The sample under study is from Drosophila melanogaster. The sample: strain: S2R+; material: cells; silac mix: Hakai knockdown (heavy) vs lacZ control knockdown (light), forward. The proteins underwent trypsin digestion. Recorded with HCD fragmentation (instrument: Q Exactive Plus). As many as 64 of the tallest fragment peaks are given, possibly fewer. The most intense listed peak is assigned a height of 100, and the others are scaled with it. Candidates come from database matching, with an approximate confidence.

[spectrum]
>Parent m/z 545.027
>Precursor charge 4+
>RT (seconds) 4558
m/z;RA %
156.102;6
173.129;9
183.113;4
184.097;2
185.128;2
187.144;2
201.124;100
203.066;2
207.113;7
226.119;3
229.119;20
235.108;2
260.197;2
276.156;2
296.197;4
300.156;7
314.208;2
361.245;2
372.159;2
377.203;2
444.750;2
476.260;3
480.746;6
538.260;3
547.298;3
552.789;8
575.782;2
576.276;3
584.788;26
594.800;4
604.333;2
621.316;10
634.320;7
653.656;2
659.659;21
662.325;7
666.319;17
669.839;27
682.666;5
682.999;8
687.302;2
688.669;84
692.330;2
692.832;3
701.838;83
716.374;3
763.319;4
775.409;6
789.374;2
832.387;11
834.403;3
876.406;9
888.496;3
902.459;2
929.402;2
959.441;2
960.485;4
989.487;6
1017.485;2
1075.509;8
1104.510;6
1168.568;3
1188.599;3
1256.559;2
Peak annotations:
b2+	201.124
y17+++	688.669
y16+++	659.659
y6+	832.387
y15+++	621.316
a2+	173.129
b8+	876.406
y8+	1075.509
y7++	480.746
b9+	989.487
b2-H2O+	183.113
y9++	594.800
y7+	960.485
y9+	1188.599
y8++	538.260
y3+	361.245
b16++	959.441
y2+	260.197
y5+	604.333
int SD	203.066
Best candidate: ISDSDRTTILDKC(+125.05)NETIK
Confidence in the match: very strong
Modifications: N-ethylmaleimide on C13 | Formula: C90H153N25O35S | Calculated monoisotopic mass: 2176.0682 Da | Share of listed intensity explained: 48% | Bonds covered: 11 of 17 | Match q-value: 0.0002 | Taxon: Drosophila melanogaster | Neutral mass: 2176.079 Da
Likely co-fragmented peptide: DIAYPLRDYM(+15.99)TEK [z=3] - b2+ 229.119, y2+ 276.156, b3+ 300.156, y3+ 377.203, y5+ 687.302, y9+ 1168.568